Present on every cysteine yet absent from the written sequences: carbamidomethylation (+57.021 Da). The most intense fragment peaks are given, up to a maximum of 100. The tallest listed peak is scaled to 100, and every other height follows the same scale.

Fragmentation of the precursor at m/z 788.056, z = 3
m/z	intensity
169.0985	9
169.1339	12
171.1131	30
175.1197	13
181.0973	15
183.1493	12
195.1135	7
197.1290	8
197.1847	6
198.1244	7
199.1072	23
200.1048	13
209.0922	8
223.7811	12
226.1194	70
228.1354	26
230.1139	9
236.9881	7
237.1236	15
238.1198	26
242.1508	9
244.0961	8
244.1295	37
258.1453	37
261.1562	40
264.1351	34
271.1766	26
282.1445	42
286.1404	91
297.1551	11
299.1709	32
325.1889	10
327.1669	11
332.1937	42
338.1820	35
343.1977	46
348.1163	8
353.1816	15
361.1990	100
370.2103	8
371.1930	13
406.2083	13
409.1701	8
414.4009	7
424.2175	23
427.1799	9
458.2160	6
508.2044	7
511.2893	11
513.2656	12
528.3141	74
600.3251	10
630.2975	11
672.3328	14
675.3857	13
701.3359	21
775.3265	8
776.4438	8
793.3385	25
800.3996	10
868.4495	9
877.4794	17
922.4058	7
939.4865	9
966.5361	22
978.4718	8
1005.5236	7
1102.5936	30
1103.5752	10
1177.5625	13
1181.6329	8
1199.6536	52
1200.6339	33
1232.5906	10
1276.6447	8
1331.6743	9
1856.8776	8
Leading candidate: DGIYSDAAPTTAPPQTTFPVANK, probability 0.99
Modifications: none
Molecular formula: C105H160N26O36
Intensity explained: 36%
Cleavages seen: 9 of 22
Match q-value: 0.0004
Protein: Ysc84 actin-binding domain-containing protein (SMACR_08560, A0A8S9A4L9)
Taxon: Sordaria macrospora
Observed mass: 2361.146 Da
Fragment matches: y2-17 at 244.1295, a3 at 258.1453, y2 at 261.1562, b3 at 286.1404, int(PQT) at 327.1669, y3 at 332.1937, int(APTT) at 371.1930, int(PPQT) at 424.2175, y5-17 at 511.2893, y5 at 528.3141, y11^2 at 600.3251, int(PPQTTF) at 672.3328, y6 at 675.3857, b8-18 at 775.3265, b8 at 793.3385, y8 at 877.4794, y10 at 1102.5936, y11-18 at 1181.6329, y11 at 1199.6536

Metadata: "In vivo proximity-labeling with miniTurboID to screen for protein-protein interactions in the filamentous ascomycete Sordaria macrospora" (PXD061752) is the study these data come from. The biological material was derived from Sordaria macrospora. Recorded for this sample: material: mycelium, biotin affinity-enriched proteins; medium: Biomalt maize medium. The proteins underwent trypsin digestion. Acquisition was done on Q Exactive HF. Where isotope peaks gave a fragment's charge, it was converted to its singly charged m/z.